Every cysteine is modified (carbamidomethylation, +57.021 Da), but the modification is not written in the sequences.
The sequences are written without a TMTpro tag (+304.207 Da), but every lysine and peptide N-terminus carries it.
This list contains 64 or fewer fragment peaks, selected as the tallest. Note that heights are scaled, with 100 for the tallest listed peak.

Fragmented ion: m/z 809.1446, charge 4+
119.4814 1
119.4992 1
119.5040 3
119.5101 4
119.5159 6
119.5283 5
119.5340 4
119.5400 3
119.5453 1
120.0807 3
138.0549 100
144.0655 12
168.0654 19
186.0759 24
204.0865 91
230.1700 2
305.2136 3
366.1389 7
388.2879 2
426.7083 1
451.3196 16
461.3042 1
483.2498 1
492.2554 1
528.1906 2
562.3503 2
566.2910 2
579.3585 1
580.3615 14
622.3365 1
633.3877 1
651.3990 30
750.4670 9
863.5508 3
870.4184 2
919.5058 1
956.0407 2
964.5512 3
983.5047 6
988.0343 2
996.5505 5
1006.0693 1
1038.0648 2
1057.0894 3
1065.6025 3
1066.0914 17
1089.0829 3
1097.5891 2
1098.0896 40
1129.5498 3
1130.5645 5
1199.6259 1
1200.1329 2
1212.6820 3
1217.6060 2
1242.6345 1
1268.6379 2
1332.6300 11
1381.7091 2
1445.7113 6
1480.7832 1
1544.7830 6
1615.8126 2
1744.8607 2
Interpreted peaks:
m/z 451.32: y(1)
m/z 580.36: y(2)
m/z 651.40: y(3)
m/z 750.47: y(4)
m/z 863.55: y(5)
m/z 1065.60: y(7)
m/z 1212.68: y(8)
m/z 566.29: b(2)
m/z 1129.55: b(7)
m/z 1242.63: b(8)
m/z 562.35: y(2)-18
m/z 633.39: y(3)-18
m/z 138.05: ox HexNAc fragment
m/z 144.07: ox HexNAc fragment
m/z 168.07: ox HexNAc-2H2O
m/z 186.08: ox HexNAc-H2O
m/z 204.09: ox HexNAc
m/z 366.14: ox HexHexNAc
m/z 528.19: ox Hex2HexNAc
m/z 996.55: Y0(2+)
m/z 1098.09: Y1(2+)
m/z 1199.63: Y2(2+)
m/z 120.08: immonium F
m/z 305.21: intact tag
m/z 1200.13: Y2(2+)+i
Call: NM[Oxidation]TLFSDLVAEK, glycosylated (about 1241 Da of glycan, composition uncertain) (90%)
Observed mass: 3232.549 Da

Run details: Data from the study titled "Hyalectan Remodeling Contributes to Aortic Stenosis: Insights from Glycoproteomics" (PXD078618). The biological material was derived from Homo sapiens. Experimental condition: material: aortic valve leaflet; extract: guanidine HCl extract, glycopeptide enriched (HILIC-Z); multiplexed groups: control valve, noncalcified and calcified regions of diseased valve, pooled reference. Protease for the digest: trypsin. For these measurements the instrument was Orbitrap Ascend and fragmentation was done by HCD.